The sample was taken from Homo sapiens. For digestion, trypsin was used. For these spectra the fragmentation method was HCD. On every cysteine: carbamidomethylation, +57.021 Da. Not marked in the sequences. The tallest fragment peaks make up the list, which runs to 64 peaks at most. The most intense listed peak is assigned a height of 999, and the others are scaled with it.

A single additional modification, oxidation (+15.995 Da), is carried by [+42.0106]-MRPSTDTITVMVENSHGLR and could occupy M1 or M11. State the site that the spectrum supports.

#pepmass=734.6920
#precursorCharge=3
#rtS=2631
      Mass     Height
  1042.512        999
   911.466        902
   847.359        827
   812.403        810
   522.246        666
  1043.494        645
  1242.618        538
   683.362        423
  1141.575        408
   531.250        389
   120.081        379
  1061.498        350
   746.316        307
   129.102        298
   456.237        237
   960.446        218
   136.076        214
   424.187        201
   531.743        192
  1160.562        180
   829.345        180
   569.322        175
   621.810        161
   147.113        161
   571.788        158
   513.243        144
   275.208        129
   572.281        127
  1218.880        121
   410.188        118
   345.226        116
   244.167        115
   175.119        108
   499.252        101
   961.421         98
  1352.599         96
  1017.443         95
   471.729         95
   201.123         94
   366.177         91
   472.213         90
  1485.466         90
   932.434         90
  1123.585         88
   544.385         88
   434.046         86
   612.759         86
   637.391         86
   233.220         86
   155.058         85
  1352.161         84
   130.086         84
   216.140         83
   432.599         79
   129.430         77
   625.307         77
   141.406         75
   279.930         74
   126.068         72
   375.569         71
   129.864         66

Fits M1, not M11: b7 at 847.359, y9 at 1042.512 and y11 at 1242.618. Modified at M1: [+42.0106]-M[+15.9949]RPSTDTITVMVENSHGLR.

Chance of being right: 99%
Fragment ions: {"175.12": "y1", "201.12": "internal-TV", "345.23": "y3", "424.19": "b7++", "456.24": "y8++", "471.73": "b8-H2O++", "472.21": "b8-NH3++", "513.24": "y9-NH3++", "522.25": "b9-H2O++", "531.25": "b9++", "569.32": "y5", "571.79": "b10-H2O++", "572.28": "b10-NH3++", "621.81": "y11++", "683.36": "y6", "746.32": "b6", "812.40": "y7", "829.35": "b7-H2O", "847.36": "b7", "911.47": "y8", "960.45": "b8", "1042.51": "y9", "1043.49": "b9-H2O", "1061.50": "b9", "1123.59": "y10-H2O", "1141.58": "y10", "1160.56": "b10", "1242.62": "y11"}